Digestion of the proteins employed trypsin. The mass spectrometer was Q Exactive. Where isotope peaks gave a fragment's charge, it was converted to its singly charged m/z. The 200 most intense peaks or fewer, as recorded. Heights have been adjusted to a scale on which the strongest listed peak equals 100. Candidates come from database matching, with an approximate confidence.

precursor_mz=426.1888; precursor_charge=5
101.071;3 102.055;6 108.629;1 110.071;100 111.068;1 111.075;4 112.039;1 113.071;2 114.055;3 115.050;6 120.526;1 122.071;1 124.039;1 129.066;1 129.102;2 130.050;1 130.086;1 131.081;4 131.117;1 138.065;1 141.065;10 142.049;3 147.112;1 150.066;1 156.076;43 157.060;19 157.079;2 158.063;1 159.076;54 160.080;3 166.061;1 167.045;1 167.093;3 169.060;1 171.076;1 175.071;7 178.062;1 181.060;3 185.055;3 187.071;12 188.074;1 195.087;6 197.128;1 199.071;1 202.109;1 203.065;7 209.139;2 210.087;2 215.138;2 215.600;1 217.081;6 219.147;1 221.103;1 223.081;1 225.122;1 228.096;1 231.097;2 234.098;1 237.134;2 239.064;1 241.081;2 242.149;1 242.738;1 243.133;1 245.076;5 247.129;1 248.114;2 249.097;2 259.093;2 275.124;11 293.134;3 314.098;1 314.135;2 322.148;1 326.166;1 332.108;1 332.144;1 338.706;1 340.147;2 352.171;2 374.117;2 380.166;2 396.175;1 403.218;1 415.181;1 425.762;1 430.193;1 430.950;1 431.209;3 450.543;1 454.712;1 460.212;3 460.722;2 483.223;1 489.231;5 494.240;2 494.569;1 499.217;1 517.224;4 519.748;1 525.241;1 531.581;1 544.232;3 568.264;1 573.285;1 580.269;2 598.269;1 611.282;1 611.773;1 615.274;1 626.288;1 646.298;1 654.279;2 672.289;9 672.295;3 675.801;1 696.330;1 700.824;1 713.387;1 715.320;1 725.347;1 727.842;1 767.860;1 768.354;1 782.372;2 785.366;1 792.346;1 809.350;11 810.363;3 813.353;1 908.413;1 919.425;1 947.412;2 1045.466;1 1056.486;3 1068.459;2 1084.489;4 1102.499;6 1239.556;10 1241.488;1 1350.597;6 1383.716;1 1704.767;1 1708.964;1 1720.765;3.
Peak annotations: y(1) +H at 156.08 | y(2) +H at 293.13 | y(3) +H at 430.19 | y(3)(2+) at 215.60 | y(5) +GG at 544.23 | y(6) +A at 615.27 | y(7) +G at 672.30 | y(8) +H at 809.35 | y(9) +V at 908.41 | y(9)(2+) at 454.71 | y(10) +H at 1045.47 | y(11) +G at 1102.50 | y(12) +H at 1239.56 | y(14)(3+) +LQ at 494.24 | y(16)(3+) +EE at 580.27 | b(2) +DA at 187.07 | b(15)(2+) at 792.35 | y(1)-H2O at 138.07 | y(2)-H2O at 275.12 | y(13)-NH3 at 1350.60 | y(13)-NH3(2+) at 675.80 | y(16)-H2O at 1720.77 | b(2)-H2O at 169.06 | a(2) at 159.08 | internal GG at 115.05 | internal GA at 129.07 | internal HG-CO at 167.09 | internal SD-CO at 175.07 | internal SD-H2O at 185.06 | internal HG at 195.09 | internal SD at 203.07 | internal HV-CO at 209.14 | internal EL-CO at 215.14 | internal DE-CO at 217.08 | internal EL-H2O at 225.12 | internal EE-CO at 231.10 | internal HV at 237.13 | internal EE-H2O at 241.08 | internal LQ at 242.15 | internal EL at 243.13 | internal DE at 245.08 | internal EE at 259.09 | internal SDE-H2O at 314.10 | internal SDE at 332.11 | internal HGH at 332.14 | internal DEE at 374.12 | Imm-Q at 101.07 | Imm-E at 102.06 | Imm-H at 110.07 | Imm-H isotope at 111.08 | y(1) isotope at 157.08 | a(2) isotope at 160.08 | b(2) isotope at 188.07 | y(14)(3+) isotope at 494.57
Top hit: DASDEELQHGHVHGAGGHHH
Certainty: 99%
Mods: none
Chemical formula: C87H123N33O31
Calculated mass: 2125.9063 Da
Matched intensity: 70%
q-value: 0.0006
Measured neutral mass: 2125.908 Da